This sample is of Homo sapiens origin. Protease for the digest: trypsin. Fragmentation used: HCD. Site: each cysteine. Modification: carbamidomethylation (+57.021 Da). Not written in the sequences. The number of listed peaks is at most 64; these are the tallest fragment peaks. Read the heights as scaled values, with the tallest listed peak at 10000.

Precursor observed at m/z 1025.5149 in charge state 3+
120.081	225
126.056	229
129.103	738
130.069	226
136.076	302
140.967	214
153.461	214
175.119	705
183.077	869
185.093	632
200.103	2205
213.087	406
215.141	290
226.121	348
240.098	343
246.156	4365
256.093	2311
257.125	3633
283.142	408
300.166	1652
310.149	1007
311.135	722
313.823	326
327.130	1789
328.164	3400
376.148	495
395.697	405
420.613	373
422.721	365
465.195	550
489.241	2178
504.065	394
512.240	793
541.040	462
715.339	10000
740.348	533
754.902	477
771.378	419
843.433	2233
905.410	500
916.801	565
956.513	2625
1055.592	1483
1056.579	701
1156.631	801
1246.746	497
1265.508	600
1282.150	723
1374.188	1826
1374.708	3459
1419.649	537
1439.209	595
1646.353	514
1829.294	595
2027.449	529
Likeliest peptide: AQGAPSPSAHMNLSALAEGQTVLKPEGGEAR
Posterior probability: 90%
Molecular formula: C129H212N40O45S | Theoretical neutral mass: 3073.5251 Da | Organism: Homo sapiens | Order taken from the database: A1-Q2, P5-S6, P7-Q20, P25-E26, G27-E29
Assignments:
120.081	225 [?]
126.056	229 [?]
129.103	738 [?]
130.069	226 [?]
136.076	302 [?]
140.967	214 [?]
153.461	214 [?]
175.119	705 [y1]
183.077	869 [b2-NH3]
185.093	632 [int. PS]
200.103	2205 [b2]
213.087	406 [?]
215.141	290 [?]
226.121	348 [int. GAP]
240.098	343 [b3-NH3]
246.156	4365 [y2]
256.093	2311 [?]
257.125	3633 [b3]
283.142	408 [?]
300.166	1652 [a4]
310.149	1007 [b4-H2O]
311.135	722 [b4-NH3]
313.823	326 [?]
327.130	1789 [?]
328.164	3400 [b4]
376.148	495 [?]
395.697	405 [?]
420.613	373 [?]
422.721	365 [?]
465.195	550 [?]
489.241	2178 [y5]
504.065	394 [?]
512.240	793 [?]
541.040	462 [?]
715.339	10000 [y7]
740.348	533 [?]
754.902	477 [?]
771.378	419 [?]
843.433	2233 [y8]
905.410	500 [?]
916.801	565 [?]
956.513	2625 [y9]
1055.592	1483 [y10]
1056.579	701 [?]
1156.631	801 [y11]
1246.746	497 [?]
1265.508	600 [?]
1282.150	723 [y25²⁺]
1374.188	1826 [y27²⁺]
1374.708	3459 [?]
1419.649	537 [?]
1439.209	595 [?]
1646.353	514 [?]
1829.294	595 [?]
2027.449	529 [?]